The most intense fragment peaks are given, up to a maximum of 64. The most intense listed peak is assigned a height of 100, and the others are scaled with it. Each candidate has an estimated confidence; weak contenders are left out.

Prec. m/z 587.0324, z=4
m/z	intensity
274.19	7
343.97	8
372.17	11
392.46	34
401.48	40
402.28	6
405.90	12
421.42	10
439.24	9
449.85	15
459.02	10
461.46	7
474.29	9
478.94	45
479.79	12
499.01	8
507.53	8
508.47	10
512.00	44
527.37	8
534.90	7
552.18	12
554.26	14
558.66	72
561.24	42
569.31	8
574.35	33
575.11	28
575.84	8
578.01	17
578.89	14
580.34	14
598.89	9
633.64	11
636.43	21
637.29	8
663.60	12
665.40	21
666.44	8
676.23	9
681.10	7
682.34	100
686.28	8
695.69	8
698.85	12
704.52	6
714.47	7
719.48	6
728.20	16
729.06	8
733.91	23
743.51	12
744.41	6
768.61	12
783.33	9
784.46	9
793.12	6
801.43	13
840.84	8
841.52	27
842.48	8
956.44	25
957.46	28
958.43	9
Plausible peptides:
  DWHLIPKEEEEEFC(cam)KIDK: 99%
Modifications: carbamidomethylation on C14; Intensity explained: 23%; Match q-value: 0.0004; Measured neutral mass: 2344.100 Da; Residues the ladder does not order: D1-W2, P6-E10, F13-K18
Peaks accounted for: 405.90 (y6(2+)), 534.90 (y8(2+) +EE), 840.84 (y13(2+)), 561.24 (y13(3+)), 682.34 (y16(3+) +HLI), 439.24 (b3 +DWH), 552.18 (b4 +L), 665.40 (b5 +I), 768.61 (b12(2+)), 719.48 (y11-H2O(2+)), 274.19 (a2), 666.44 (b5 13C)

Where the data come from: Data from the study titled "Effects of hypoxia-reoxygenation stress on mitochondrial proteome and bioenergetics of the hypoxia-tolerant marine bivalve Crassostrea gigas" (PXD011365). The sample originates from Magallana gigas. The sample: material: gill mitochondria; extract: phosphoprotein-enriched mitochondrial proteins. The digest was prepared with trypsin. MS2 resolution: low (0.5 m/z tolerance).